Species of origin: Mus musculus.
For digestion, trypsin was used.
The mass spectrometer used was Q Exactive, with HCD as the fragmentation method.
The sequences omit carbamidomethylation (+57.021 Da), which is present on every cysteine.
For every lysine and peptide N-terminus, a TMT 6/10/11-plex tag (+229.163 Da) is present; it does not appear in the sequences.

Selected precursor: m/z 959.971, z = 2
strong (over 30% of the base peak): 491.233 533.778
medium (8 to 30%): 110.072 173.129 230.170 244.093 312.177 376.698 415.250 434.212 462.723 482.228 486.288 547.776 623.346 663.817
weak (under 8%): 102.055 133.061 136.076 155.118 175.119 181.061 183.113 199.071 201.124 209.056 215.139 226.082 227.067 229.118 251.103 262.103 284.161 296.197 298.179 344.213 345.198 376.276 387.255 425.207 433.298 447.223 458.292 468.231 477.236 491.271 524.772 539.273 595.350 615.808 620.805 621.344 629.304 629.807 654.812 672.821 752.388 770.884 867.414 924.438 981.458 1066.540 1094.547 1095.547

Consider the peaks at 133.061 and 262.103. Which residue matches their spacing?
That is a gap of 129.042, so it matches glutamate (E) (residue mass 129.043).

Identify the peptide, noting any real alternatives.
NAAHEDGGIYSLTVEN, probability 0.99

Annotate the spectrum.
133.06 [y1]; 262.10 [y2]; 344.21 [b1]; 415.25 [b2]; 486.29 [b3]; 623.35 [b4]; 752.39 [b5]; 867.41 [b6]; 924.44 [b7]; 981.46 [b8]; 491.23 [b8(2+)]; 1094.55 [b9]; 547.78 [b9(2+)]; 629.30 [b10(2+)]; 672.82 [b11(2+)]; 244.09 [y2-H2O]; 482.23 [b8-H2O(2+)]; 663.82 [b11-H2O(2+)]; 770.88 [b13-H2O(2+)]; 387.26 [a2]; 458.29 [a3]; 595.35 [a4]; 173.13 [internal SL-CO]; 183.11 [internal SL-H2O]; 201.12 [internal SL]; 215.14 [internal LT]; 229.12 [internal VE]; 251.10 [internal YS]; 102.06 [imm. E]; 110.07 [imm. H]; 136.08 [imm. Y]; 230.17 [whole tag]; 629.81 [b10(2+) iso1]

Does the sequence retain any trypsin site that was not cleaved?
Count: 0.

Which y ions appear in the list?
y1 and y2.

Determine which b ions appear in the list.
b1, b2, b3, b4, b5, b6, b7, b8, b9, b10 and b11.

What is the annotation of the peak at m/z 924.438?
At m/z 924.438 the ion is b7, which denotes the first 7 residues (NAAHEDG), charge 1+.